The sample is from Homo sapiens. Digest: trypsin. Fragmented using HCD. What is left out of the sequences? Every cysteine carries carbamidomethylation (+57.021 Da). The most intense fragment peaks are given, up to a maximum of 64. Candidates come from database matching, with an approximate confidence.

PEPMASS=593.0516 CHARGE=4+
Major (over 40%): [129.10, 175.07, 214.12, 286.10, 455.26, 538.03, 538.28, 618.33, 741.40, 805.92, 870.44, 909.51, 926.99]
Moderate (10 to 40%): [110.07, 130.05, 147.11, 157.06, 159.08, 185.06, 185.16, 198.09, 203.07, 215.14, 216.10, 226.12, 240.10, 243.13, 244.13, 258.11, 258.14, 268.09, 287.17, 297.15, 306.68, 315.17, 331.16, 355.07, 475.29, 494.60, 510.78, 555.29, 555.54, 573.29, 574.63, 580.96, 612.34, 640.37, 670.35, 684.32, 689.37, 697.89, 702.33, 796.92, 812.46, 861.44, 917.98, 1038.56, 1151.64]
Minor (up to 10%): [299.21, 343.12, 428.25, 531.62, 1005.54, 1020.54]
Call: DSTGGVLEESN[Deamidated]KIEPSLHSLQK
Confidence: 99%
Chemical formula: C100H165N27O39
Calculated mass: 2368.1758 Da
Error: +0.6 ppm
Explained intensity: 77%
Source protein: Protein-lysine methyltransferase METTL21C (METTL21C, Q5VZV1)
Annotated peaks: 147.11 (y1), 475.29 (y4), 612.34 (y5), 306.68 (y5²⁺), 812.46 (y7), 909.51 (y8), 455.26 (y8²⁺), 1038.56 (y9), 1151.64 (y10), 640.37 (y11²⁺), 697.89 (y12²⁺), 741.40 (y13²⁺), 494.60 (y13³⁺), 805.92 (y14²⁺), 870.44 (y15²⁺), 926.99 (y16²⁺), 618.33 (y16³⁺), 670.35 (y18³⁺), 689.37 (y19³⁺), 203.07 (b2), 129.10 (y1-H2O), 258.14 (y2-NH3), 1020.54 (y9-H2O), 510.78 (y9-H2O²⁺), 796.92 (y14-H2O²⁺), 861.44 (y15-H2O²⁺), 917.98 (y16-H2O²⁺), 185.06 (b2-H2O), 286.10 (b3-H2O), 343.12 (b4-H2O), 175.07 (a2), 159.08 (int TG), 198.09 (int TGG-H2O), 214.12 (int GGV), 215.14 (int LE-CO), 216.10 (int TGG), 243.13 (int LE), 244.13 (int N[Deamidated]K), 315.17 (int TGGV), 331.16 (int SN[Deamidated]K), 110.07 (imm. H)